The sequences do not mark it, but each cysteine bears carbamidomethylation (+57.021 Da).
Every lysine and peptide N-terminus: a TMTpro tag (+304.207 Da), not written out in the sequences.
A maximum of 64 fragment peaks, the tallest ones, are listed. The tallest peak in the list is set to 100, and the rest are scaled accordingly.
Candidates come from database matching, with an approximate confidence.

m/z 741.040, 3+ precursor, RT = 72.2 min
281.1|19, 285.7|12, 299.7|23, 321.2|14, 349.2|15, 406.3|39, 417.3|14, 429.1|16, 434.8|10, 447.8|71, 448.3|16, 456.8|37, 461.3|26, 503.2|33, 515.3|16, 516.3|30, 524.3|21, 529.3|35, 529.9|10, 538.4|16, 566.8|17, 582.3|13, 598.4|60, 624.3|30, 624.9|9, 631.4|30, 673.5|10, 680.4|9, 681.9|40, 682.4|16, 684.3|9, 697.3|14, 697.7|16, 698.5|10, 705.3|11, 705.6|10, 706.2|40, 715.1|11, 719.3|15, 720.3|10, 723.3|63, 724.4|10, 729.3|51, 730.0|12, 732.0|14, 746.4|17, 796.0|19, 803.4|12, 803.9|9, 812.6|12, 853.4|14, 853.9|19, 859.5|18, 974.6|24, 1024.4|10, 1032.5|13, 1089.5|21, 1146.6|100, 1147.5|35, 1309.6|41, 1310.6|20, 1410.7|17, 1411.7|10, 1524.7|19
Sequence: VGHVNTYGDDLDDVLER 0.99
Explained intensity: 60%; Bond coverage: 14 of 16; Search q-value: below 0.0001; Source protein: N5-carboxyaminoimidazole ribonucleotide synthase (purK, A0A291Q8W7); Location: 369-385
Peak identities:
- b3++, 299.7
- b4++, 349.2
- b5++, 406.3
- y3, 417.3
- b6++, 456.8
- b2, 461.3
- y4, 516.3
- b7++, 538.4
- b8++, 566.8
- b3, 598.4
- b9++, 624.3
- y5, 631.4
- b10++, 681.9
- y12++, 706.2
- b11-H2O++ or y6-NH3, 729.3
- y6, 746.4
- b12++, 796.0
- y14-H2O++, 803.4
- y14++, 812.6
- b13++, 853.4
- y7, 859.5
- y8, 974.6
- b16++, 1024.4
- y9, 1089.5
- y10, 1146.6
- y10 isotope, 1147.5
- y11, 1309.6
- y11 isotope, 1310.6
- y12, 1410.7
- y12 isotope, 1411.7
- y13, 1524.7

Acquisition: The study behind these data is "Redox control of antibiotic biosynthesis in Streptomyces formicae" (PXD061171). Species of origin: Streptomyces formicae. Digestion was done with trypsin. The fragmentation method was CID, and the measurements were made on Orbitrap Eclipse. Expect fragment mass errors of up to 0.5 m/z.